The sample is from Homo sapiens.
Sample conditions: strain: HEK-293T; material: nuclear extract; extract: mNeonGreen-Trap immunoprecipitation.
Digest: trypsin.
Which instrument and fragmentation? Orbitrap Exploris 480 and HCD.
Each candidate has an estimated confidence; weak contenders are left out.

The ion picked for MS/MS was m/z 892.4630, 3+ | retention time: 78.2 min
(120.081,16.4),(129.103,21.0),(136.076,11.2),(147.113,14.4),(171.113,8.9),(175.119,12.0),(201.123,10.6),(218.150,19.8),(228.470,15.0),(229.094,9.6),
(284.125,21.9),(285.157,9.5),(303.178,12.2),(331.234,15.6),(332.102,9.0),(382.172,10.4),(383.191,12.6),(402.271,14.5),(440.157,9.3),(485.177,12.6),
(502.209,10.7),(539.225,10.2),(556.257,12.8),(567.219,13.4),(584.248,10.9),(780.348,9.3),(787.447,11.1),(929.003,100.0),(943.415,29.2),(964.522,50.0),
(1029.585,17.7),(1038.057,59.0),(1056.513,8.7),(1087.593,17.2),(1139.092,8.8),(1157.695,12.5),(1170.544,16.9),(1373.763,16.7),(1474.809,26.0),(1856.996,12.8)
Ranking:
1. LGNNCVFAPADVTSEKDVQTALALAK (99%)
Modified residues: none
Elemental formula: C116H191N31O39S
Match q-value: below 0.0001
Source protein: 3-hydroxyacyl-CoA dehydrogenase type-2 (HSD17B10, Q99714)
Protein positions: 54-79
Protein's organism: Homo sapiens
Measured neutral mass: 2674.367 Da
Order not shown by the fragments: L1-G2, P9-D11, S14-E15, D17-L22
Matched peaks: 929.00: y18++, 1038.06: y20++, 964.52: y19++, 1474.81: y14+, 284.13: int PAD, 129.10: y1-H2O+, 218.15: y2+, 1029.59: y10+, 1087.59: y21++, 1373.76: y13+, 120.08: imm(F), 331.23: y3+, 402.27: y4+, 147.11: y1+, 1857.00: y18+, 485.18: b5-NH3+, 383.19: int PADV, 1157.70: y11+, 787.45: y15++, 584.25: b6-NH3+, 502.21: b5+, 201.12: y2-NH3+, 382.17: b4-NH3+, 229.09: int NN, 285.16: b3+, 332.10: int NNC, 171.11: b2+, 1139.09: y22++